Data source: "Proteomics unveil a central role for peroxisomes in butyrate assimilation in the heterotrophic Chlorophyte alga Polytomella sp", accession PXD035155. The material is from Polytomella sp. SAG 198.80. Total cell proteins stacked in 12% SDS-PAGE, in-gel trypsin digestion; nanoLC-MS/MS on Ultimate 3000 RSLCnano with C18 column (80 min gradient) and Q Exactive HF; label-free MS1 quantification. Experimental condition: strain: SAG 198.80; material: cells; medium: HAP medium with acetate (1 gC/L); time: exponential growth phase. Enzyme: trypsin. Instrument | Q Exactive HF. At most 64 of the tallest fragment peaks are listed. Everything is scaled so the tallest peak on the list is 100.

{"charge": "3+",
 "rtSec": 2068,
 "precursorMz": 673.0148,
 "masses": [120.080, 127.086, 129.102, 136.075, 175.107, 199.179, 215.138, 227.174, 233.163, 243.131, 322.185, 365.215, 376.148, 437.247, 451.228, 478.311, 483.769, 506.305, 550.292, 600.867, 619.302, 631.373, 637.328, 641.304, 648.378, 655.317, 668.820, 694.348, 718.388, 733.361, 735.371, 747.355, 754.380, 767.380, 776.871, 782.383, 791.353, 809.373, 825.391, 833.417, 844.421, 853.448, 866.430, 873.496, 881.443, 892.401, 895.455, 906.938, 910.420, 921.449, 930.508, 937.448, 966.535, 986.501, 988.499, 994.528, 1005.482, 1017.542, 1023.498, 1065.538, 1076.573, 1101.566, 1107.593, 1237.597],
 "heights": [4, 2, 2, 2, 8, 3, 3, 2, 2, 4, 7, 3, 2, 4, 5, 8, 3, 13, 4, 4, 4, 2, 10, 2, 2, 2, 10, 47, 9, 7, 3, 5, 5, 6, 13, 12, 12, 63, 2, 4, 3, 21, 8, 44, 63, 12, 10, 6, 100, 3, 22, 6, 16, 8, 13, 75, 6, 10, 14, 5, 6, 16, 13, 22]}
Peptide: VLVGHPDYIITN[Deamidated]GSVEFR, probability 99%
Modified residues: deamidation on N12; Formula: C92H141N23O28; Calculated monoisotopic mass: 2016.0316 Da; Precursor mass error: -4.5 ppm; Bonds covered: 11 of 17; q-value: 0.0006; Neutral mass: 2016.023 Da
Assignments: 322.185 = y2, 451.228 = y3, 550.292 = y4, 637.328 = y5, 694.348 = y6, 809.373 = y7, 910.420 = y8, 1023.498 = y9, 506.305 = b5, 718.388 = b7, 881.443 = b8, 994.528 = b9, 791.353 = y7-H2O, 892.401 = y8-H2O, 1005.482 = y9-H2O, 747.355 = y13-H2O²⁺, 478.311 = a5, 853.448 = a8, 966.535 = a9, 199.179 = int. II-CO, 215.138 = int. IT, 227.174 = int. II, 376.148 = int. PDY, 120.080 = F immonium, 136.075 = Y immonium